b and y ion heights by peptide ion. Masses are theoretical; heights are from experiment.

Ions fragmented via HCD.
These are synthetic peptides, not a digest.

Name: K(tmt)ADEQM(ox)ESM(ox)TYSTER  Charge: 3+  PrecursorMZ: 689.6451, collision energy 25
1266.498 | 28 = y10
1119.462 | 64 = y9
1077.508 | 15 = b7
990.420 | 85 = y8
903.388 | 58 = y7
801.430 | 68 = b5
756.352 | 79 = y6
706.815 | 21 = b10^2
697.782 | 28 = y11^2
673.372 | 55 = b4
656.292 | 28 = b9^2
655.305 | 74 = y5
633.753 | 21 = y10^2
582.774 | 36 = b8^2
544.329 | 51 = b3
539.258 | 47 = b7^2
495.713 | 15 = y8^2
492.241 | 83 = y4
474.737 | 100 = b6^2
429.302 | 25 = b2
405.209 | 42 = y3
401.219 | 28 = b5^2
337.190 | 11 = b4^2
304.162 | 11 = y2
175.119 | 26 = y1

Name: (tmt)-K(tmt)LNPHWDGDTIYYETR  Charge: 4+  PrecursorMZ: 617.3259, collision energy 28
1117.516 | 7 = y9
945.468 | 13 = y7
868.480 | 7 = b11^2
844.420 | 13 = y6
811.938 | 20 = b10^2
761.414 | 13 = b9^2
731.336 | 100 = y5
675.390 | 7 = b7^2
579.323 | 13 = b11^3
568.273 | 60 = y4
541.628 | 53 = b10^3
524.837 | 60 = b5^2
507.945 | 60 = b9^3
469.603 | 7 = b8^3
456.308 | 13 = b4^2
450.596 | 47 = b7^3
412.254 | 7 = b6^3
407.781 | 20 = b3^2
405.209 | 20 = y3
366.172 | 13 = y5^2
276.167 | 27 = y2
175.119 | 20 = y1

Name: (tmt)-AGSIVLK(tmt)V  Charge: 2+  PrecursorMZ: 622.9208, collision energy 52
770.497 | 3 = b6
687.497 | 3 = y4
657.413 | 21 = b5
588.428 | 10 = y3
558.345 | 47 = b4
475.344 | 13 = y2
445.261 | 100 = b3
358.229 | 30 = b2
301.207 | 28 = b1

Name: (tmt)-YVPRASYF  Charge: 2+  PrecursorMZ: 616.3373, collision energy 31
839.441 | 42 = y7
740.373 | 49 = y6
533.798 | 43 = b7^2
492.302 | 100 = b2
452.266 | 25 = b6^2
408.750 | 5 = b5^2
393.234 | 47 = b1
373.232 | 40 = b4^2
329.150 | 28 = y2
166.086 | 33 = y1